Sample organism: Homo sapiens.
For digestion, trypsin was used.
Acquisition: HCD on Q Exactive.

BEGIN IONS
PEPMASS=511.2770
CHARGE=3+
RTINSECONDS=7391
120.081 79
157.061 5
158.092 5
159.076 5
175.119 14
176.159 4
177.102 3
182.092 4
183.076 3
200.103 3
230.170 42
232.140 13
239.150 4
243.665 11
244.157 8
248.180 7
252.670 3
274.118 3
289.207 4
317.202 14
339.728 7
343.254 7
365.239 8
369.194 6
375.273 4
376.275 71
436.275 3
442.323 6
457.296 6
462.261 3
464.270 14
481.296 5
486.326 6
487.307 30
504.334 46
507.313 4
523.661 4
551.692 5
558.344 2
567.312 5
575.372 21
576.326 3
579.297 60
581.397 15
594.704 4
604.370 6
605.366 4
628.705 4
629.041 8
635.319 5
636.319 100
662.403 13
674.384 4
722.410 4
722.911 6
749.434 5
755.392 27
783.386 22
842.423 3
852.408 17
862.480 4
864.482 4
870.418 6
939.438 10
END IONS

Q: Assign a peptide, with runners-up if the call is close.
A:
  (tmt)-SFDGFSSAQK(tmt), probability 0.99

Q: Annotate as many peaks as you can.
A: {"y1 +K(tmt)": 376.275, "y2 +Q": 504.334, "y2^2": 252.670, "y3 +A": 575.372, "y4 +S": 662.403, "y5 +S": 749.434, "b1 +(tmt)-S": 317.202, "b2 +F": 464.270, "b3 +D": 579.297, "b4 +G": 636.319, "b5 +F": 783.386, "b6 +S": 870.418, "y2-H2O": 486.326, "y2-NH3": 487.307, "y2-NH3^2": 244.157, "y3-NH3": 558.344, "b6-H2O": 852.408, "b7-H2O": 939.438, "a1": 289.207, "a2": 436.275, "a5": 755.392, "a6": 842.423, "SA internal": 159.076, "AQ internal": 200.103, "immonium F": 120.081, "whole tag": 230.170}